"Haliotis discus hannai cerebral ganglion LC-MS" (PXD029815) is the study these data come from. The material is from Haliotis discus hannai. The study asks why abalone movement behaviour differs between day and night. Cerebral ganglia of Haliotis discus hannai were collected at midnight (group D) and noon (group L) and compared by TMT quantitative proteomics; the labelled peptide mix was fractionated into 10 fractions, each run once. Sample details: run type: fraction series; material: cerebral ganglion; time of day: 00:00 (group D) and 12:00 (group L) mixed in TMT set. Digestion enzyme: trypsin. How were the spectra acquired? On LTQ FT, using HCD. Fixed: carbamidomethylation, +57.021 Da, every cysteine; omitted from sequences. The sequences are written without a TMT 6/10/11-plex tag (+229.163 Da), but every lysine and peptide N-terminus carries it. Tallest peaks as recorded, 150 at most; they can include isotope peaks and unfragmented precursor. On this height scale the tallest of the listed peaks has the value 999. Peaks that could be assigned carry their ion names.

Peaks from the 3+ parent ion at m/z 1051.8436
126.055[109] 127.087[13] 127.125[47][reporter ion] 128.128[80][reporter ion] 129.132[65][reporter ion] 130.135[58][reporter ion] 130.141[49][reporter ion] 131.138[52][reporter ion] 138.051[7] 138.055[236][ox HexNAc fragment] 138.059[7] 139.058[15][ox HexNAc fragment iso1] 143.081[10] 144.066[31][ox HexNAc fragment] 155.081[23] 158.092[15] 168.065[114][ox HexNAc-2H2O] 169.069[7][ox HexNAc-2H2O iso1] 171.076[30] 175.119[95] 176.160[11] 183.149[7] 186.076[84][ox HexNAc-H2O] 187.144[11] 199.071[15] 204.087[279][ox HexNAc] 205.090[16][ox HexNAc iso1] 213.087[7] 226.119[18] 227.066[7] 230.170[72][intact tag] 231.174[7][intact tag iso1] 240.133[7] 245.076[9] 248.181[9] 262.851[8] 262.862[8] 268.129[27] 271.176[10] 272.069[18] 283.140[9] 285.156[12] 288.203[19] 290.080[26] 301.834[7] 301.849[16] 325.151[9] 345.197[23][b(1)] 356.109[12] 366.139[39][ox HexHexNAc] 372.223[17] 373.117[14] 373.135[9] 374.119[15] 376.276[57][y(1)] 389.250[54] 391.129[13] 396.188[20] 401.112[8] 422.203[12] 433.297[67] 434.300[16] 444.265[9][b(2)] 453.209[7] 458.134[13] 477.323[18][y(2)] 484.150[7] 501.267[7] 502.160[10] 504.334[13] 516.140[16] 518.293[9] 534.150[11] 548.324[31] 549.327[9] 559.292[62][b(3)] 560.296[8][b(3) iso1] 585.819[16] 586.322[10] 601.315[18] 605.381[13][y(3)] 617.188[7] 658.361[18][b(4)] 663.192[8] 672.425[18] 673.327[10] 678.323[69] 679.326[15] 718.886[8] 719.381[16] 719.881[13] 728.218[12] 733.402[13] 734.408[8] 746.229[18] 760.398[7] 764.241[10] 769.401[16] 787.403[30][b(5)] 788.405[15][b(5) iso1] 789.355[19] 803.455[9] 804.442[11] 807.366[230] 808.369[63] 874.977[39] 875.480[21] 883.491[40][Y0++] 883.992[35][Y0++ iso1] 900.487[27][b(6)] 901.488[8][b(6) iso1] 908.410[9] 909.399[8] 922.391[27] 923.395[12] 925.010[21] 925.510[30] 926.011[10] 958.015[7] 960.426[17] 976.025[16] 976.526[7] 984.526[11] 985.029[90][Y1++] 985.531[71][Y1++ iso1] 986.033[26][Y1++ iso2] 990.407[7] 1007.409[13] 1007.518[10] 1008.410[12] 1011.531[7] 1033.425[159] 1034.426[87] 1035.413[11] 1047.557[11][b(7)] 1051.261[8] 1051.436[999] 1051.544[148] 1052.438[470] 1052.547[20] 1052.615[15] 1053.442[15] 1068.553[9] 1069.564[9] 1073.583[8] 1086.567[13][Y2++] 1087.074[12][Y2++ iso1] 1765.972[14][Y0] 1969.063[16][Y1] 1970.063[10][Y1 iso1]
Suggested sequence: DVDVELFNQTK, glycosylated (about 1388 Da of glycan, composition uncertain) (90%)
Precursor neutral mass: 3152.509 Da